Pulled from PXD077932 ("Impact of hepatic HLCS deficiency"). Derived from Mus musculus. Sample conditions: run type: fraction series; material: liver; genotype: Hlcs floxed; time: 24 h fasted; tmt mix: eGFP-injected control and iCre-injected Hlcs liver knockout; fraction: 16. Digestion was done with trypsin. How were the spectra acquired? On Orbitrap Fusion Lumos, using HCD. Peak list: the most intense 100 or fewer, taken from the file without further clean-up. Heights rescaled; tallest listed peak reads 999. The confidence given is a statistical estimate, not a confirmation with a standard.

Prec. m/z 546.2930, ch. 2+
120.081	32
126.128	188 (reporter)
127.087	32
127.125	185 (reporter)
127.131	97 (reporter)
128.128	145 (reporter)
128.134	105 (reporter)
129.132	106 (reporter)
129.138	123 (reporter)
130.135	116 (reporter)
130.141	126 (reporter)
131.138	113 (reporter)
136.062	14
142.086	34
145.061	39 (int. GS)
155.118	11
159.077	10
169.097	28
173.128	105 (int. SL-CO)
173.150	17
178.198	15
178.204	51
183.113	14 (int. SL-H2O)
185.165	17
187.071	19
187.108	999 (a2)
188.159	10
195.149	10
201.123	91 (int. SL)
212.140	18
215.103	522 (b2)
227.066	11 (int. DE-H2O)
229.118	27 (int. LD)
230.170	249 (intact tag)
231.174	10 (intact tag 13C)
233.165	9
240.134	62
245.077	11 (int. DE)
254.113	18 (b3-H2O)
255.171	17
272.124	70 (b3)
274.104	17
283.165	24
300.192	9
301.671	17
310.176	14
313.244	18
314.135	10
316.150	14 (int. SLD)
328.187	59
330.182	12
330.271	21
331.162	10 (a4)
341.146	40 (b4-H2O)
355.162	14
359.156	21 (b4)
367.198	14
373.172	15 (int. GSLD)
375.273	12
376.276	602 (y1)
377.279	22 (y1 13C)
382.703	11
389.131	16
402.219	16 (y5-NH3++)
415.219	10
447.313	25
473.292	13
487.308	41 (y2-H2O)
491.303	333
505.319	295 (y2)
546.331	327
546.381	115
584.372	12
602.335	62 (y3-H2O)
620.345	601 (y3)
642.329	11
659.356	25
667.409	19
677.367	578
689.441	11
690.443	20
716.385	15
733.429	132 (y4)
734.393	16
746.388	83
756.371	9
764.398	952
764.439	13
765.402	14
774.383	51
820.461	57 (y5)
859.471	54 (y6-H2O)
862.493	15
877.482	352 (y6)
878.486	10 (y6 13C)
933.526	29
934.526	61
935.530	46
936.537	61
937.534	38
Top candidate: DVGSLDEK[TMT6plex]
Certainty: confident, 99%
Molecular formula: C43[13C]4H79N10[15N]O18
Error: +0.5 ppm
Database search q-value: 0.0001
Taxon: Mus musculus
Stretches of unproven order: D1-V2